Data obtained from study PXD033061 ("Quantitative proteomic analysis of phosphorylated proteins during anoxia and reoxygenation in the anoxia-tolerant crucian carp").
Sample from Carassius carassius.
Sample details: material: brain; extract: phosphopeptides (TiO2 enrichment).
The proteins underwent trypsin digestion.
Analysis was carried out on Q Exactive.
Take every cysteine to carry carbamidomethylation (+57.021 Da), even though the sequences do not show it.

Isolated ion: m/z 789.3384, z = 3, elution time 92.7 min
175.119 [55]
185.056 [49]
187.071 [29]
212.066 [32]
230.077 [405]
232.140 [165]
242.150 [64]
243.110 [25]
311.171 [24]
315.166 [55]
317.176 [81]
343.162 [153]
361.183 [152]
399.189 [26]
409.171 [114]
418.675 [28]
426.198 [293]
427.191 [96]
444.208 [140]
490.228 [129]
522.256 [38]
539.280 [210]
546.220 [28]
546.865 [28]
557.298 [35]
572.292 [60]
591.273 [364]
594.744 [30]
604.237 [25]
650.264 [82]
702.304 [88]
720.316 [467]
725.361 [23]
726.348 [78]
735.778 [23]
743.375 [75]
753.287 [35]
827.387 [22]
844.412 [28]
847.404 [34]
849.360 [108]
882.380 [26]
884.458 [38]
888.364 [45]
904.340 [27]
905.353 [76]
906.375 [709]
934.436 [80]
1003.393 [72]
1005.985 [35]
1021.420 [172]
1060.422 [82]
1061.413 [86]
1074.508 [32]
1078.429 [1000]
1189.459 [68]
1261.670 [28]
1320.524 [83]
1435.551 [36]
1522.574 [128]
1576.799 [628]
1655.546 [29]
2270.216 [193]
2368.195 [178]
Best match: DNLTLWTSDNQGDGEETEEGR
Estimated confidence: secure, 99%
Molecular formula: C95H144N28O43
Matched intensity: 75%
Backbone bonds with an ion: 18 of 20
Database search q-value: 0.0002
Protein match: 14-3-3 protein zeta-like (LOC113116718, A0A6P6R5Y0)
Location: 223-243
Residues the ladder does not order: D1-N2, N10-Q11
Assignments: y10 1078.429, y8 906.375, y6 720.316, b2 230.077, y5 591.273, b4-18 426.198, b5-18 539.280, y9 1021.420, y2 232.140, b3 343.162, y3 361.183, b4 444.208, y4 490.228, y14 1522.574, y7 849.360, b4-17 427.191, y6-18 702.304, y10-17 1061.413, y12 1320.524, y10-18 1060.422, b6-17 726.348, y16^2+ 905.353, b6 743.375, y9-18 1003.393, y11-17 1189.459, a3 315.166, y1 175.119, y8-18 888.364, y13 1435.551, b5 557.298, y14-17^2+ 753.287, b2-18 212.066, y11-18^2+ 594.744, int GE 187.071, b7 844.412, int NQ 243.110, b6-18 725.361, b7-17 827.387